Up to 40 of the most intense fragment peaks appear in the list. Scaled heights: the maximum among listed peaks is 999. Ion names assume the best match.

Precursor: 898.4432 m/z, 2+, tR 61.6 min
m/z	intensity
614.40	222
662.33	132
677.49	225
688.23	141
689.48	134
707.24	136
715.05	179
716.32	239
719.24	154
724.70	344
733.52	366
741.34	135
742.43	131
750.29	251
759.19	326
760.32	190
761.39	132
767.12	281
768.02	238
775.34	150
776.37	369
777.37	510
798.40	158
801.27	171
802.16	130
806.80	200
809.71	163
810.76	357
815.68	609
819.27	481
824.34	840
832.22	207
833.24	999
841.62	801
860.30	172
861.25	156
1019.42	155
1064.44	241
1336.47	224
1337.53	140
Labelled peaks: [(1019.42, "y10+"), (614.40, "b6+"), (777.37, "b7+ +Y"), (1064.44, "b10+ +TGE"), (1336.47, "b13+ +NSA"), (776.37, "b15++ +QS"), (860.30, "b8-H2O+"), (1337.53, "b13+ isotope")]
Candidate peptides:
#1 DKKNGAYTGENSAQSLI	good
PTMs: none
Formula: C75H122N22O29
Precursor error: -1.6 ppm
Intensity explained: 18%
Backbone bonds with an ion: 5 of 16
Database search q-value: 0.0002
From protein: Triosephosphate isomerase (tpi1, P07669)
Residues: 68-84
Protein's organism: Schizosaccharomyces pombe
Precursor neutral mass: 1794.872 Da
Order taken from the database: D1-A6, T8-E10, N11-A13, Q14-S15

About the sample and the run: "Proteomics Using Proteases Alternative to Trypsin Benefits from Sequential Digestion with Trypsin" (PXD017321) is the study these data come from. In terms of species, the sample is from Schizosaccharomyces pombe OY26. Conditions of this sample: strain: oy26; material: whole cell lysate; extract: in-gel digest with AspN. enzyme=Asp-N. Spectra from LTQ Orbitrap Elite, fragmentation method CID. Low-resolution MS/MS; allow 0.5 m/z on fragment masses.